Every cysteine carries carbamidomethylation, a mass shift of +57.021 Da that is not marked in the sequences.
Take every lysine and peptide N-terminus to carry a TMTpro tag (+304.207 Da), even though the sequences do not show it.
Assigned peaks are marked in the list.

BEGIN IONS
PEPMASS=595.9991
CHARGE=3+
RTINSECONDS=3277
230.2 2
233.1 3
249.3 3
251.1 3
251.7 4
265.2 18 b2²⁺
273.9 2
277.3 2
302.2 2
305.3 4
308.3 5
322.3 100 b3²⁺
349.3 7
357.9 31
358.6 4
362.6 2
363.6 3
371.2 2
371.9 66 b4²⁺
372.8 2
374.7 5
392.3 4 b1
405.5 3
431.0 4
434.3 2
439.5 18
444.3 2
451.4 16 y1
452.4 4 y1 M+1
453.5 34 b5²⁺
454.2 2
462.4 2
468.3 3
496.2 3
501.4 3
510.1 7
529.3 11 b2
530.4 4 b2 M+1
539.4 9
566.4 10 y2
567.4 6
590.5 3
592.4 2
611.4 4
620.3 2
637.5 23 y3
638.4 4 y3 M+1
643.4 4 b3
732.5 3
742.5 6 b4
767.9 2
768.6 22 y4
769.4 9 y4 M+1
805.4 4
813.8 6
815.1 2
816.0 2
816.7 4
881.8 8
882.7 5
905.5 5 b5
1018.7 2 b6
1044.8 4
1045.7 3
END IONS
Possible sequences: {"SHNVYIMADK": "99%"}
Modified residues: only the fixed ones
Formula: C67[13C]14H130N16[15N]4O22S
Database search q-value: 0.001
Source protein: Green fluorescent protein (GFP, P42212)
Species: Aequorea victoria
Observed mass: 1784.975 Da

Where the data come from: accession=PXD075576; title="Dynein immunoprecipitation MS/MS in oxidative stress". Species of origin: Homo sapiens. Protein cleavage by trypsin. MS/MS on Orbitrap Eclipse, fragmentation by HCD. Expect fragment mass errors of up to 0.5 m/z.